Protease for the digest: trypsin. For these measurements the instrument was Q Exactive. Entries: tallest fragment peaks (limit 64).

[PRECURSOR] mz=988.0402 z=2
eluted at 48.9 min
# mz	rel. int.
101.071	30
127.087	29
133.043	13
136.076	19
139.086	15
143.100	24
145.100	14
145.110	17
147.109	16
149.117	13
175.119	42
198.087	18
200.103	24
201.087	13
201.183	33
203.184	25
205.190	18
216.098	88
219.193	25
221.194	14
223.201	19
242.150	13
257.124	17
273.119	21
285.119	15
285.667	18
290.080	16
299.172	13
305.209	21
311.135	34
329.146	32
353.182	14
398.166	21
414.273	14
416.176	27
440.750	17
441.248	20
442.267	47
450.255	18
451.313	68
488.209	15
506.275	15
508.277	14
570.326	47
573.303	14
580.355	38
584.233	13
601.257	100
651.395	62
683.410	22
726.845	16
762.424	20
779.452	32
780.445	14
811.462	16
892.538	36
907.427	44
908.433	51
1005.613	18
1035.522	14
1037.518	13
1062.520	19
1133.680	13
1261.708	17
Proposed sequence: [+42.0106]-ASQSQGIQQLLQAEK[+304.2054] (0.99)
Mods: acetylation on the N-terminus and an iTRAQ 8-plex tag on K15
Monoisotopic mass: 1974.0689 Da
Share of listed intensity explained: 39%
Cleavages seen: 11 of 14
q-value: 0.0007
Stretches of unproven order: A1-S2, Q5-G6, I7-Q8
Marked peaks: 451.313 [y1], 580.355 [y2], 651.395 [y3], 779.452 [y4], 892.538 [y5], 1005.613 [y6], 1133.680 [y7], 780.445 [y11(2+)], 201.087 [b2], 329.146 [b3], 416.176 [b4], 601.257 [b6], 762.424 [y4-NH3], 311.135 [b3-H2O], 398.166 [b4-H2O], 584.233 [b6-NH3], 273.119 [int SQG], 299.172 [int QGI], 101.071 [imm Q], 305.209 [cleaved tag]